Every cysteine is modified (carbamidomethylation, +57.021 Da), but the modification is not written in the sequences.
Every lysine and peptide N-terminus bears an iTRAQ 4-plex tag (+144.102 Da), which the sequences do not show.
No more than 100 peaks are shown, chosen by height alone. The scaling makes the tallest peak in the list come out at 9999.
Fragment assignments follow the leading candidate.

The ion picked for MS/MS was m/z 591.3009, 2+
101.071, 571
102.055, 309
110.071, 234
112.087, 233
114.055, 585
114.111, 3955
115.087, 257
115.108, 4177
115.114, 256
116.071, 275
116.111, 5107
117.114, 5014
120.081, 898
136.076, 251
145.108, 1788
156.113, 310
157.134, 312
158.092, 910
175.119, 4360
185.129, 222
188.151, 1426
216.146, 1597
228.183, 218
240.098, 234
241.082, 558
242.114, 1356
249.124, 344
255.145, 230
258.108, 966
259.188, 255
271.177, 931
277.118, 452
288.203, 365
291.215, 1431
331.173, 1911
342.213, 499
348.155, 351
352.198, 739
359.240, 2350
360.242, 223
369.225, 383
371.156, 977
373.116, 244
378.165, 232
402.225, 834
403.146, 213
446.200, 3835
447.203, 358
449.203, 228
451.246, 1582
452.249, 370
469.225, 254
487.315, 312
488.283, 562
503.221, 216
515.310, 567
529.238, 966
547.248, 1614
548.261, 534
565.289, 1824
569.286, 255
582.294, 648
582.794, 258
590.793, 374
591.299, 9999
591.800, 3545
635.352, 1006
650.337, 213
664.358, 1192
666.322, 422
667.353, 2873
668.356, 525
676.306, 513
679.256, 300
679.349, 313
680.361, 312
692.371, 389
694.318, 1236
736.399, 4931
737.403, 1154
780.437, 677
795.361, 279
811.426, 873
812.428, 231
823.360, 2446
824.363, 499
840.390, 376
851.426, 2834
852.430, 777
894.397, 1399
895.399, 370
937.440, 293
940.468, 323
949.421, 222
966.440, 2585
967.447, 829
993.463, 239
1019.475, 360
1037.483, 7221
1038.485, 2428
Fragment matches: 175.119 -> y_1 +R, 288.203 -> y_2 +L, 359.240 -> y_3 +A, 488.283 -> y_4 +E, 635.352 -> y_5 +F, 736.399 -> y_6 +T, 851.426 -> y_7 +D, 216.146 -> b_1 +A, 331.173 -> b_2 +D, 446.200 -> b_3 +D, 547.248 -> b_4 +T, 694.318 -> b_5 +F, 823.360 -> b_6 +E, 894.397 -> b_7 +A, 158.092 -> y_1-NH3, 271.177 -> y_2-NH3, 342.213 -> y_3-NH3, 949.421 -> y_8-NH3, 529.238 -> b_4-H2O, 676.306 -> b_5-H2O, 188.151 -> a_1, 666.322 -> a_5, 795.361 -> a_6, 582.294 -> parent-H2O^2, 591.299 -> parent^2, 157.134 -> int. AL-CO, 185.129 -> int. AL, 249.124 -> int. TF, 277.118 -> int. FE, 348.155 -> int. FEA, 378.165 -> int. TFE, 449.203 -> int. TFEA, 102.055 -> imm E, 112.087 -> imm R-NH3, 120.081 -> imm F, 145.108 -> whole tag, 114.111 -> reporter ion, 115.108 -> reporter ion, 115.114 -> reporter ion, 116.111 -> reporter ion, 117.114 -> reporter ion, 360.242 -> y_3+i, 447.203 -> b_3+i, 582.794 -> parent-H2O^2+i, 591.800 -> parent^2+i, 737.403 -> y_6+i, 824.363 -> b_6+i, 852.430 -> y_7+i, 895.399 -> b_7+i
Ranked matches: {"ADDTFEALR": "secure"}
Modified residues: only the fixed ones
Elemental formula: C48[13C]3H80N13[15N]O18
Monoisotopic mass: 1180.5846 Da
Cleavages seen: 8 of 8
Protein match: Elongin-B (Elob, P62869)
Taxon: Mus musculus
Observed mass: 1180.587 Da

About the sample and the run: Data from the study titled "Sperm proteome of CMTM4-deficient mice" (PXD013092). The origin of the sample is Mus musculus. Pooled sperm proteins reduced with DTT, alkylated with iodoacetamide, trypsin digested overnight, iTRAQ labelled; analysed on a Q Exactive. Sample conditions: material: sperm; itraq mix: Cmtm4 knockout and wild type. Digestion enzyme: trypsin. Spectra were acquired on Q Exactive.